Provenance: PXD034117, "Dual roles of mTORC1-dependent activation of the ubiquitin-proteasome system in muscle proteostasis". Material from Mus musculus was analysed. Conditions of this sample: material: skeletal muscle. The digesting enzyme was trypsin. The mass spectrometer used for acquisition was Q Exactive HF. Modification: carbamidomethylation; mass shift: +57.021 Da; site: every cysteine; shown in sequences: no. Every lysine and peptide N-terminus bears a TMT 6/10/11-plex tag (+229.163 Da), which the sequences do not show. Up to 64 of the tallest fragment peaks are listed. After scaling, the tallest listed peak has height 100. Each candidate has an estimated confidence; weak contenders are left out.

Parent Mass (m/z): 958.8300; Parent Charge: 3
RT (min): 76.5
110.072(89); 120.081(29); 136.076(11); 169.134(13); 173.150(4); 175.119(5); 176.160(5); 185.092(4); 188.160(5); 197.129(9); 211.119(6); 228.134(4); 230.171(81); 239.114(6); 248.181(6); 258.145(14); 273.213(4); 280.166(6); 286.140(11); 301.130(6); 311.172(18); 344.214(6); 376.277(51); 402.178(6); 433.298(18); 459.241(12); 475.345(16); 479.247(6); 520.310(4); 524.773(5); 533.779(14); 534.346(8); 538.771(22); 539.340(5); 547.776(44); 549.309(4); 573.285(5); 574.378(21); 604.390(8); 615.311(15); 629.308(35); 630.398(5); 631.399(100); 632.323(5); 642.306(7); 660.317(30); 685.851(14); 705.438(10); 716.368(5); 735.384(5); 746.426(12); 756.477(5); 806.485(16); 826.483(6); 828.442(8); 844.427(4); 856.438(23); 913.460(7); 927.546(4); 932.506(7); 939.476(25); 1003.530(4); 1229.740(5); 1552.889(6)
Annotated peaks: 110.07: imm. H, 136.08: imm. Y, 169.13: int PV-CO, 185.09: int SP, 197.13: int PV, 211.12: int TH-CO, 230.17: intact tag, 239.11: int TH, 301.13: int HY, 344.21: b1, 376.28: y1, 402.18: int THY, 433.30: y2, 459.24: b2, 534.35: y3, 538.77: b9-H2O(2+), 547.78: b9(2+), 573.29: b4, 629.31: b10(2+), 631.40: y4, 632.32: a5, 642.31: b5-H2O, 660.32: b5, 685.85: b11(2+), 735.38: b12(2+), 746.43: y5, 828.44: a7, 844.43: y21(3+), 856.44: b7, 932.51: y6, 939.48: b8-H2O
Call: NDGGSPVTHYIVECLAWDPTGK, 99%
Mods: only the fixed ones
Formula: C122[13C]8H198N30[15N]2O39S
Intensity explained: 70%
Cleavages seen: 15 of 21
Order not shown by the fragments: P6-V7, T8-H9, E13-A16